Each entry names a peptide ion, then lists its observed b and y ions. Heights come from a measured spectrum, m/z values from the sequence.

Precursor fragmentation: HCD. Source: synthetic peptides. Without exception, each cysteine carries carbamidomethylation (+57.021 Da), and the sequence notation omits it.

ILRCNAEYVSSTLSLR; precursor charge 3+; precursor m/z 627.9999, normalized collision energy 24
175.119 6 y1
364.697 6 b6++
375.235 13 y3
429.219 19 b7++
488.319 19 y4
510.750 45 b8++
560.284 23 b9++
589.367 16 y5
603.800 13 b10++
676.399 35 y6
728.387 10 b6
763.431 100 y7
828.412 6 y14++
857.430 32 b7
862.499 23 y8
1020.493 29 b8
1025.563 13 y9
1119.562 6 b9

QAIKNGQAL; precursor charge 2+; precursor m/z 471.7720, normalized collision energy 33
132.102 100 y1
200.103 29 b2
203.139 84 y2
306.677 7 b6++
313.187 16 b3
388.219 13 y4
406.225 8 b8++
502.262 5 y5
612.346 63 b6
630.357 50 y6
740.405 6 b7
743.441 43 y7
811.442 3 b8
814.478 16 y8

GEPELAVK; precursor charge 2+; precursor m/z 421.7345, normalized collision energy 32
147.113 27 y1
187.071 32 b2
246.181 15 y2
317.218 20 y3
328.703 100 y6++
430.302 36 y4
559.345 32 y5
656.398 78 y6

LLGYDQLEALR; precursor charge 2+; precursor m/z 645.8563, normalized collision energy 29
175.119 6 y1
227.175 33 b2
284.197 15 b3
288.203 4 y2
359.240 11 y3
447.260 1 b4
488.283 16 y4
504.261 3 y8++
532.772 2 y9++
562.287 2 b5
589.314 13 y10++
601.367 15 y5
690.346 2 b6
729.425 17 y6
844.452 34 y7
1007.516 12 y8
1064.537 100 y9
1177.621 7 y10

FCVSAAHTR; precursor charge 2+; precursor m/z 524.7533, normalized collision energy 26
175.119 3 y1
276.167 5 y2
308.106 66 b2
321.670 1 y6++
371.204 6 y7++
407.175 11 b3
413.226 9 y3
451.219 28 y8++
484.263 15 y4
494.207 3 b4
555.300 18 y5
636.281 1 b6
642.332 88 y6
741.400 100 y7
773.340 2 b7
874.388 1 b8
901.431 8 y8

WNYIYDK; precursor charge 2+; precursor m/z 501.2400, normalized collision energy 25
147.113 18 y1
262.140 25 y2
301.130 36 b2
351.179 2 y5++
425.203 55 y3
464.193 12 b3
538.287 45 y4
577.277 2 b4
701.350 100 y5
815.393 87 y6